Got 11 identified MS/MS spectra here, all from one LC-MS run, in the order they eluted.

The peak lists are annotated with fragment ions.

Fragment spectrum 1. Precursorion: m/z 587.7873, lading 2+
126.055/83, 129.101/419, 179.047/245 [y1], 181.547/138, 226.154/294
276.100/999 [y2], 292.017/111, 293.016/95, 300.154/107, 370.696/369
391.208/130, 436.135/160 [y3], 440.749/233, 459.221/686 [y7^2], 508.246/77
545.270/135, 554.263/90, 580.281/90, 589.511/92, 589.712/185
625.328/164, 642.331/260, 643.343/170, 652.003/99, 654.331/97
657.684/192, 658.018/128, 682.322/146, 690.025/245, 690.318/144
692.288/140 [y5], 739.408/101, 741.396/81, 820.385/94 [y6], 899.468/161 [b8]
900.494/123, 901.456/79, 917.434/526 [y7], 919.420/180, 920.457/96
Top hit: SGLPKKQC[Carbamidomethyl]PC[Carbamidomethyl] (high)
PTMs: carbamidomethylation on C8 and carbamidomethylation on C10
Bonds covered: 6 of 9
Neutral mass: 1173.560 Da
Residues whose order the peaks leave open: S1-L3, K6-Q7

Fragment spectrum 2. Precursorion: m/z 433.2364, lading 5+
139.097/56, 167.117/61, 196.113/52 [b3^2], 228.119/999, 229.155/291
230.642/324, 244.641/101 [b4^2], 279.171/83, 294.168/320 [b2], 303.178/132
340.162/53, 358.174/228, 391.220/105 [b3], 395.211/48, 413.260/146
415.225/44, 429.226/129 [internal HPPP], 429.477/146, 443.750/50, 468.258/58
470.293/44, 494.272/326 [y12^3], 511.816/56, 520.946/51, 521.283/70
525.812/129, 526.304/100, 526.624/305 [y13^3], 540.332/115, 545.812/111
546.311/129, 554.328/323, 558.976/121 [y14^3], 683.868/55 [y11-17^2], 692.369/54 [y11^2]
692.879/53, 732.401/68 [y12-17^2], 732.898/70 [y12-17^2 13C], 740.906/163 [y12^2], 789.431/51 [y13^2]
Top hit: RHPPPPPFQNQQRPPRRG (fairly high)
PTMs: none
Bonds covered: 6 of 17
Neutral mass: 2161.146 Da
Residues whose order the peaks leave open: R1-H2, F8-G18

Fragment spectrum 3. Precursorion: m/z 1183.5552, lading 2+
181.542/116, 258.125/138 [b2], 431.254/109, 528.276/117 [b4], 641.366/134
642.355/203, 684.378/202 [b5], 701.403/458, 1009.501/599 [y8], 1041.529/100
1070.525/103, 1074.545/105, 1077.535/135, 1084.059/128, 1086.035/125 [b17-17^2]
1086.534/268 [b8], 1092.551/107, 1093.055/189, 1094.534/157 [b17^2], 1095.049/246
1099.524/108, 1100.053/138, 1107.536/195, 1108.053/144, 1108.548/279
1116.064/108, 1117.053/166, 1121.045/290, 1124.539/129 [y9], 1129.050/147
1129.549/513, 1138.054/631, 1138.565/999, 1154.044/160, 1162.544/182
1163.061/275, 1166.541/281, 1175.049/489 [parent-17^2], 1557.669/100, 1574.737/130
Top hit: AWRNRC[Carbamidomethyl]QNRDVRQYVQGC[Carbamidomethyl] (fairly high)
PTMs: carbamidomethylation on C6 and carbamidomethylation on C18
Bonds covered: 7 of 17
Neutral mass: 2365.096 Da
Residues whose order the peaks leave open: A1-W2, R3-N4, C6-N8, V11-G17

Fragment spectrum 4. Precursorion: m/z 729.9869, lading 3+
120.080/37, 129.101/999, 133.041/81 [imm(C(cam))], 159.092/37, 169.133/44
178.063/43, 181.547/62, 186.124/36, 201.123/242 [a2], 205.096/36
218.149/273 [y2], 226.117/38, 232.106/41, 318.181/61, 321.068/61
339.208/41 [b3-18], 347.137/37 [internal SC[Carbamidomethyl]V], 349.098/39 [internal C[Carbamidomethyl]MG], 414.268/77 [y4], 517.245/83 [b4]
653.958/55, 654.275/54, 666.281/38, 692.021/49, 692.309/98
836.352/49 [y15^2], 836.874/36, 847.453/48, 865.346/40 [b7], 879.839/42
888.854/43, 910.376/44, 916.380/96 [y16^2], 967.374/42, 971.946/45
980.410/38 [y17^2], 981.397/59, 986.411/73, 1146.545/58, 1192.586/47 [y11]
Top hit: DLKC[Carbamidomethyl]C[Carbamidomethyl]MGMC[Carbamidomethyl]GKSC[Carbamidomethyl]VSPVKA (fairly high)
PTMs: carbamidomethylation on C4, carbamidomethylation on C5, carbamidomethylation on C9 and carbamidomethylation on C13
Bonds covered: 7 of 18
Neutral mass: 2186.939 Da
Residues whose order the peaks leave open: D1-L2, C5-G7, C9-S15, P16-V17, K18-A19

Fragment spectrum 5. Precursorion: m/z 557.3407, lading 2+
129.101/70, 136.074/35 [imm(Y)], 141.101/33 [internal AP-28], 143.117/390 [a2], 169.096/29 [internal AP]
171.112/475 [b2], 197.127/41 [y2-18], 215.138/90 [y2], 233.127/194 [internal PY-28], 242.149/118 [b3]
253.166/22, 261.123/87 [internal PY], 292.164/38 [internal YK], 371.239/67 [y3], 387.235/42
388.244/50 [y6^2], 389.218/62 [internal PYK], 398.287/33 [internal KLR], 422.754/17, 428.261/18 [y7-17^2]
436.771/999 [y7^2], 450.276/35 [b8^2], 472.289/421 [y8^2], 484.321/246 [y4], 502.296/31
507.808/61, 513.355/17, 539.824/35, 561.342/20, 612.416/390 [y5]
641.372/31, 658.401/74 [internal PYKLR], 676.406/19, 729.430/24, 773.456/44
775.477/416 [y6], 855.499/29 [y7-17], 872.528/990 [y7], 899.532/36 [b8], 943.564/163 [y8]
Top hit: GLAPYKLRPV (high)
PTMs: none
Bonds covered: 7 of 9
Neutral mass: 1112.667 Da
Residues whose order the peaks leave open: G1-L2, P9-V10

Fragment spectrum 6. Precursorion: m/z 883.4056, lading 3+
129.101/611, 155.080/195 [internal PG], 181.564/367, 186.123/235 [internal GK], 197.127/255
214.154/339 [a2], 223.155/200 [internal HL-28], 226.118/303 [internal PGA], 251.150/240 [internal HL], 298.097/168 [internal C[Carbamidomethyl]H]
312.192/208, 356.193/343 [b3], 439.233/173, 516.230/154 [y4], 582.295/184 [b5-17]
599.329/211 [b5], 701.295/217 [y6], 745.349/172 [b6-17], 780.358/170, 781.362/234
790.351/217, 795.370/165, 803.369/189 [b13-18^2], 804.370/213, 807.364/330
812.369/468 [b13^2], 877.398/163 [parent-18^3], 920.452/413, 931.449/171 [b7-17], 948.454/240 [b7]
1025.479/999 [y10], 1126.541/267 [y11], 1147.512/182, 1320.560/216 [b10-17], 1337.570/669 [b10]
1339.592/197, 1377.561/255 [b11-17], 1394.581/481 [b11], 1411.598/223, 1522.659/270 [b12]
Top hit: QINSRYWC[Carbamidomethyl]NDGKTPGAVNAC[Carbamidomethyl]HLS (fairly high)
PTMs: carbamidomethylation on C8 and carbamidomethylation on C20
Bonds covered: 9 of 22
Neutral mass: 2647.195 Da
Residues whose order the peaks leave open: Q1-N3, S4-R5, Y6-W7, C8-D10, P14-V17, N18-A19, C20-S23

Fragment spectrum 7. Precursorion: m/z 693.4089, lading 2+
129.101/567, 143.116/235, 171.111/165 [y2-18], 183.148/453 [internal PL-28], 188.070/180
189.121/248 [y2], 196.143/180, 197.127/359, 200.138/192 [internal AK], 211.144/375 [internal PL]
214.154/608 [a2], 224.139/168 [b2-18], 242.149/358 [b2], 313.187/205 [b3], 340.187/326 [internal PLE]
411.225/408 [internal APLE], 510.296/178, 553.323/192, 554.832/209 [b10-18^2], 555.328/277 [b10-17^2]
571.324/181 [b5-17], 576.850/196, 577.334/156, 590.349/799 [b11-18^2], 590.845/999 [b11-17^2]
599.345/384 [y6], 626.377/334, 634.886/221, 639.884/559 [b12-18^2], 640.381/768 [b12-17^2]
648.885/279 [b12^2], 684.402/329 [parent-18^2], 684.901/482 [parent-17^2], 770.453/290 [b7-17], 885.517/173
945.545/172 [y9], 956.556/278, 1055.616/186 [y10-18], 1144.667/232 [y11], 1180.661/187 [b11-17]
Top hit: QLAKFKAPLEAVA (high)
PTMs: none
Bonds covered: 6 of 12
Neutral mass: 1384.803 Da
Residues whose order the peaks leave open: Q1-L2, F5-A7, P8-A11

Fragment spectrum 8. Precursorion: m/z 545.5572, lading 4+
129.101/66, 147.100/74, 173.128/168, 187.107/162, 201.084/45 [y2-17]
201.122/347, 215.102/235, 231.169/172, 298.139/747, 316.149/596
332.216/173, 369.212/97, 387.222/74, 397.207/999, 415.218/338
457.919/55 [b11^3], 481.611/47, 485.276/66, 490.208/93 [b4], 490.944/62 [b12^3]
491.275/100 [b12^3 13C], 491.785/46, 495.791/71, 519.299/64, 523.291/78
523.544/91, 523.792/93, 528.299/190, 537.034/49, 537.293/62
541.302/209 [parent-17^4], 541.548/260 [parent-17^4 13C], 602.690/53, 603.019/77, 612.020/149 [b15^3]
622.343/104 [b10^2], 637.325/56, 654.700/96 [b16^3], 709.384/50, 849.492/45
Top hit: SRMDKVERLKQVLLHQQA (fairly high)
PTMs: none
Bonds covered: 6 of 17
Neutral mass: 2178.200 Da
Residues whose order the peaks leave open: S1-D4, K5-K10, L13-H15, Q17-A18

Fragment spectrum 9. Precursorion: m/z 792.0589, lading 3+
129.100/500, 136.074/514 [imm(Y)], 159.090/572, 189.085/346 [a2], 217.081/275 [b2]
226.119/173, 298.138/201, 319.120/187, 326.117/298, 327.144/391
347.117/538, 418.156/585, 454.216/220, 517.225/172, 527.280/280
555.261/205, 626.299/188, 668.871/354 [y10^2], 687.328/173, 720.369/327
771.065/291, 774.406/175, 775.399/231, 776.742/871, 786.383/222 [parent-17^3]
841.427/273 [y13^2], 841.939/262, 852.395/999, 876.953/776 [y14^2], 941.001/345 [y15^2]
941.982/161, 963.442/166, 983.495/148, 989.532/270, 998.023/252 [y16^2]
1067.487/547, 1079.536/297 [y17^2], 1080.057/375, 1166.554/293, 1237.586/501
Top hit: SEYNKATEDEYYRRPLQVL (fairly high)
PTMs: none
Bonds covered: 6 of 18
Neutral mass: 2373.155 Da
Residues whose order the peaks leave open: S1-E2, T7-D9, E10-L19
Another precursor seems to contribute: WC[Carbamidomethyl]AVSQPEATKC[Carbamidomethyl]F (2+, m/z 792.35): y2 326.117, b2 347.117, b3 418.156, b4 517.225, y4 555.261, y5 626.299, y7 852.395, y9 1067.487, y10 1166.554, y11 1237.586

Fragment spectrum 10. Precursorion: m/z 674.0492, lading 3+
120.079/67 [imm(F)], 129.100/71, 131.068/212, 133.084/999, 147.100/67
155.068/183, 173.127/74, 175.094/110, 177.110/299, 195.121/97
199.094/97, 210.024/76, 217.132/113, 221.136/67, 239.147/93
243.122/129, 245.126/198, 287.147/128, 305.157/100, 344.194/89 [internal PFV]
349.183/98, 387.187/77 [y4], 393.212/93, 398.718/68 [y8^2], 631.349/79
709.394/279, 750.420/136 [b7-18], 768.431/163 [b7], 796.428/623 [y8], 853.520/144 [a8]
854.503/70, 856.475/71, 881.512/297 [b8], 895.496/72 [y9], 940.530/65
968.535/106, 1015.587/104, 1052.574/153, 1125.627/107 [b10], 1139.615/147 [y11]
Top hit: RLNSPLSLPFVPGRVPPSS (fairly high)
PTMs: none
Bonds covered: 5 of 18
Neutral mass: 2019.126 Da
Residues whose order the peaks leave open: R1-S7, P9-F10, P12-V15, P16-S19

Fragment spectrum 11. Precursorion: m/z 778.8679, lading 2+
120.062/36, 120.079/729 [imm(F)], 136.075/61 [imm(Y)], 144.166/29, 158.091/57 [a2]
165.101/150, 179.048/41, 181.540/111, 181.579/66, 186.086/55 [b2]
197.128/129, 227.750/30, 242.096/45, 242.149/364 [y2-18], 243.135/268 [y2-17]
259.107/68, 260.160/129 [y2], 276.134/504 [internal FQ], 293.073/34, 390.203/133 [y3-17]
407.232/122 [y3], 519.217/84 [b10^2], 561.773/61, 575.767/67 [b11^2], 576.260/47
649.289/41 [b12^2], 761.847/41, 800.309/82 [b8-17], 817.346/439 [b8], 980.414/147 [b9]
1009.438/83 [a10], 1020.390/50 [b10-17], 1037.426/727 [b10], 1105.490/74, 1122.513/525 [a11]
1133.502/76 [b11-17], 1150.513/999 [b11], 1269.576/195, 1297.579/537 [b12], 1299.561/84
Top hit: NAGDRSTDYGIFQI (fairly high)
PTMs: none
Bonds covered: 6 of 13
Neutral mass: 1555.721 Da
Residues whose order the peaks leave open: N1-A2, G3-D8, Q13-I14

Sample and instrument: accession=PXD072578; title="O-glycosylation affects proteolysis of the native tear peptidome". Sample origin: Homo sapiens. Endogenous (native) tear fluid peptides were profiled to characterise circulating O-glycopeptides and how O-glycan proximity affects proteolytic cleavage. Tear fluid from two individual donors and one pooled sample was analysed label-free without enzymatic digestion. The sample: material: tear fluid; extract: endogenous peptides (10 kDa filtrate). The samples were not digested with a protease. Instrument: Orbitrap Eclipse (fragmentation by HCD).